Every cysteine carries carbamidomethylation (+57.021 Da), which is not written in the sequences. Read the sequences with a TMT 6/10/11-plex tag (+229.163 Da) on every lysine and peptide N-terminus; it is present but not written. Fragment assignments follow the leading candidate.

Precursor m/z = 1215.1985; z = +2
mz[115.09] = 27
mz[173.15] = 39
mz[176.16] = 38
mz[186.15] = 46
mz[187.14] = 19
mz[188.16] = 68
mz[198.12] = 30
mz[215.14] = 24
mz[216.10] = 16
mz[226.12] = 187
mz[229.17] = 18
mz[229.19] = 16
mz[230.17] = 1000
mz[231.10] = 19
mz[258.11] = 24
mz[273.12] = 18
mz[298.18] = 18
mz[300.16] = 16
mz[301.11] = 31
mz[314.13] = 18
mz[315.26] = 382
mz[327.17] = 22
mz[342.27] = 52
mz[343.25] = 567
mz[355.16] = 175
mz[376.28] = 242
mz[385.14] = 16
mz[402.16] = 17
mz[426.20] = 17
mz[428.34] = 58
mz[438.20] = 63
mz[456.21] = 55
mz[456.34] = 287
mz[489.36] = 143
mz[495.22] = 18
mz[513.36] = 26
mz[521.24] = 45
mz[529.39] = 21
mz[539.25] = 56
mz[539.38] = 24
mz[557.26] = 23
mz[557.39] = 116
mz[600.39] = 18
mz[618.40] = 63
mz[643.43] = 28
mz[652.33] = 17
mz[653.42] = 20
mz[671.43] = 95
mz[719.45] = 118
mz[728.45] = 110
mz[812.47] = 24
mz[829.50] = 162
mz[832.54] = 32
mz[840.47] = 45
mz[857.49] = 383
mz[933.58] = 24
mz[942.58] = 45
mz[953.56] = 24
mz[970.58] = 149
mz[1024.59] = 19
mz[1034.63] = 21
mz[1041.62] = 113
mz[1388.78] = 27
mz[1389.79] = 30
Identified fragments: 230.17 is intact tag; 343.25 is b1; 857.49 is b6; 315.26 is a1; 456.34 is b2; 376.28 is y1; 226.12 is int(PQ); 355.16 is int(PQE); 829.50 is a6; 970.58 is b7; 489.36 is y2; 719.45 is y4; 557.39 is b3; 1041.62 is b8; 728.45 is b5; 671.43 is b4; 618.40 is y3; 428.34 is a2; 456.21 is int(PQET); 840.47 is b6-NH3; 942.58 is a7; 832.54 is y5; 301.11 is int(NGE); 198.12 is int(PQ-CO); 1389.79 is y10 isotope; 643.43 is a4; 1388.78 is y10; 258.11 is int(QE); 215.14 is int(IT); 933.58 is y6; 953.56 is b7-NH3; 539.38 is b3-H2O; 557.26 is int(PQETT); 1034.63 is y7; 529.39 is a3; 653.42 is b4-H2O; 187.14 is int(IT-CO); 1024.59 is b8-NH3; 231.10 is int(ET); 600.39 is y3-H2O; 273.12 is int(TNG); 402.16 is int(TNGE); 426.20 is int(APQE); 216.10 is int(TN); 300.16 is int(GEL)
Rank 1: IITNGELAPQETTITEIK
Est. probability: 99%
Mods: only the fixed ones
Molecular formula: C102[13C]8H187N23[15N]2O35
Calculated mass: 2428.3831 Da
Error: -0.2 ppm
Intensity explained: 89%
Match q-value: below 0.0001
Protein match: Adenylate kinase isoenzyme 5 (Ak5, Q920P5)

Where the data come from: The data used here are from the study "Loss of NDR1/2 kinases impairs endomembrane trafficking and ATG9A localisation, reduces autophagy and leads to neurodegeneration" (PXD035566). Organism(s): Mus musculus. The sample: strain: C57BL/6J background; material: hippocampus; time: postnatal day 20; extract: total proteome (phospho-enrichment flow-through), high-pH reversed-phase fraction; tmt mix: 5 control and 5 Ndr1/2 double knockout hippocampi; fraction: high-pH fraction 4. Protein cleavage by trypsin. Spectra were recorded on Orbitrap Eclipse using HCD fragmentation.